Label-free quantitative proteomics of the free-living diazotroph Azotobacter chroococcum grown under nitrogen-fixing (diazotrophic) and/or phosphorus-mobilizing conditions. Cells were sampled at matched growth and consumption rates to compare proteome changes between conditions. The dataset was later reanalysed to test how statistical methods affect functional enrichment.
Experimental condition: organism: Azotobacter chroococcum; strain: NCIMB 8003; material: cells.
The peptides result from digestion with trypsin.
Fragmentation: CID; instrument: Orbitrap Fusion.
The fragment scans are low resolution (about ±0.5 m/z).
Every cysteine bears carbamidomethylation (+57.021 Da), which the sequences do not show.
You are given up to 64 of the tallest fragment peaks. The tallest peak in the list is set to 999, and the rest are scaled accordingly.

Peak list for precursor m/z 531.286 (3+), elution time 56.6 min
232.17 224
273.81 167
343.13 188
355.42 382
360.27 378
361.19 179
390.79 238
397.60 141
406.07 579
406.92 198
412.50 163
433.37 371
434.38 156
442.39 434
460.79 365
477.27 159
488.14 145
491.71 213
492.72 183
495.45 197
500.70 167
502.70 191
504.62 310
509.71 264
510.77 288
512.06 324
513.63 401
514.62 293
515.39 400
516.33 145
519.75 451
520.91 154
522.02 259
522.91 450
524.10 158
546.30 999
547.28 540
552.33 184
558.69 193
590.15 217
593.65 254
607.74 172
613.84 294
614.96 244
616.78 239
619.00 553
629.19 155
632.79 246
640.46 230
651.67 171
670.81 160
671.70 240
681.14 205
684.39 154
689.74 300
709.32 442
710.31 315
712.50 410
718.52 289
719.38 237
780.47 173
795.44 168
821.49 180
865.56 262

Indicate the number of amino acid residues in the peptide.
Peptide length = 13 residues.

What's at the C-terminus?
Arginine, written R.

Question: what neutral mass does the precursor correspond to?
Multiplying (m/z − 1.00728) by 3 gives a neutral mass of 1590.836 Da.

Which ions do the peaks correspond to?
y2 at 232.17; y3 at 360.27; y4 at 546.30; y5 at 709.32; y5(2+) at 355.42; y6 at 780.47; y6(2+) at 390.79; y8(2+) at 512.06; b8(2+) at 442.39; b10(2+) at 616.78; b11(2+) at 681.14; b5-H2O at 552.33; y3-NH3 or a3 at 343.13

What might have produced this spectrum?
ELKQALEAYWQGR
Confidence: 0.99

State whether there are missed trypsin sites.
The sequence shows 1: after K3.

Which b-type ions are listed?
b8, b10 and b11.